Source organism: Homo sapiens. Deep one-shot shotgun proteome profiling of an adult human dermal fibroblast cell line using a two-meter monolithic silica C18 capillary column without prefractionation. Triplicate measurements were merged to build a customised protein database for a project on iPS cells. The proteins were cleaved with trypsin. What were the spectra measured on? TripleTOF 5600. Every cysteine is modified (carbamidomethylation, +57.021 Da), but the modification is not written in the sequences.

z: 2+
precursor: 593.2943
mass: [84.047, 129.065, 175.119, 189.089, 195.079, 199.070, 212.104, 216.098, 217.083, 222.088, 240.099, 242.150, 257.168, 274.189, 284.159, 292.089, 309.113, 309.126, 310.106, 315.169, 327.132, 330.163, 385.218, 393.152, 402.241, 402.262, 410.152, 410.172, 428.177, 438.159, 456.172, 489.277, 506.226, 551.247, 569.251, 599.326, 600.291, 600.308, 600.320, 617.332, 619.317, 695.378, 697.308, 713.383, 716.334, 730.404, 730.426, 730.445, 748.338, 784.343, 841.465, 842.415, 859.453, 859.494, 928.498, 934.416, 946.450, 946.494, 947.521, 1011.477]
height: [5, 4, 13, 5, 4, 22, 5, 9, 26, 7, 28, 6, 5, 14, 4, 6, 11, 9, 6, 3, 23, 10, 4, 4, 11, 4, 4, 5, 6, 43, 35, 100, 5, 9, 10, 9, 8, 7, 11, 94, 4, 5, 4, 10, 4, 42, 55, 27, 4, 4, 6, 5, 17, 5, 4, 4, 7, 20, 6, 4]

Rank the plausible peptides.
1) (pyro)-QQSELQSQVR (confidence 99%)

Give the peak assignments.
175.119 (y1); 189.089 (internal SE-CO); 199.070 (internal SE-H2O); 212.104 (a2); 216.098 (internal QS); 217.083 (internal SE); 222.088 (b2-H2O); 240.099 (b2); 242.150 (internal LQ); 274.189 (y2); 310.106 (b3-NH3); 327.132 (b3); 330.163 (internal SEL); 385.218 (y3-NH3); 402.241 (y3); 428.177 (a4); 438.159 (b4-H2O); 456.172 (b4); 489.277 (y4); 551.247 (b5-H2O); 569.251 (b5); 599.326 (y5-H2O); 600.308 (y5-NH3); 617.332 (y5); 697.308 (b6); 713.383 (y6-NH3); 730.426 (y6); 784.343 (b7); 841.465 (y7-H2O); 859.453 (y7); 928.498 (y8-H2O); 946.494 (y8); 1011.477 (b9)

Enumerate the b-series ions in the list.
b2, b3, b4, b5, b6, b7 and b9.

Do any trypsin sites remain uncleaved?
No missed cleavages.